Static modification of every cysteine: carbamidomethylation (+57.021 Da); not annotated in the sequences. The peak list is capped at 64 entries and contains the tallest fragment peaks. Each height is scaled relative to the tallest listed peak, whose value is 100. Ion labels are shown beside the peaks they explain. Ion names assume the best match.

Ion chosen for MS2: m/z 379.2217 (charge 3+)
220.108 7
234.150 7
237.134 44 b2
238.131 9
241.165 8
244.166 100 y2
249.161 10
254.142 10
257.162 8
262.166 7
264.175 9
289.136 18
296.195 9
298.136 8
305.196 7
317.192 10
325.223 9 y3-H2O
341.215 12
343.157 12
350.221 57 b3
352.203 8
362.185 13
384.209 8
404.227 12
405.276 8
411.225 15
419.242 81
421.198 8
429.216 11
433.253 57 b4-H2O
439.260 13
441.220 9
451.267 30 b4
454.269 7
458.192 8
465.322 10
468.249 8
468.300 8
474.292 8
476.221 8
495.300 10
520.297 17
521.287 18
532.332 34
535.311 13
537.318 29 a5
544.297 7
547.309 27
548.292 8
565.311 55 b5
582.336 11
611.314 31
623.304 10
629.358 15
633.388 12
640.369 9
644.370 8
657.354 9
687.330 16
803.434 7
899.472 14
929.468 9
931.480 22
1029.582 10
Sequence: VHITNIDVPK
Reliability: firm, 98%
Formula: C51H86N14O15
Theoretical neutral mass: 1134.6397 Da
Precursor error: +3.1 ppm
Backbone bonds with an ion: 5 of 9
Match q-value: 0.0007
Neutral mass: 1134.643 Da
Order taken from the database: V1-H2, I6-V8, P9-K10

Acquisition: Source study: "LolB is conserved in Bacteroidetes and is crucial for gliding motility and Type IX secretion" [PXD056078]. The sample analysed here came from Flavobacterium johnsoniae. The sample was digested using trypsin. Instrument: timsTOF Pro.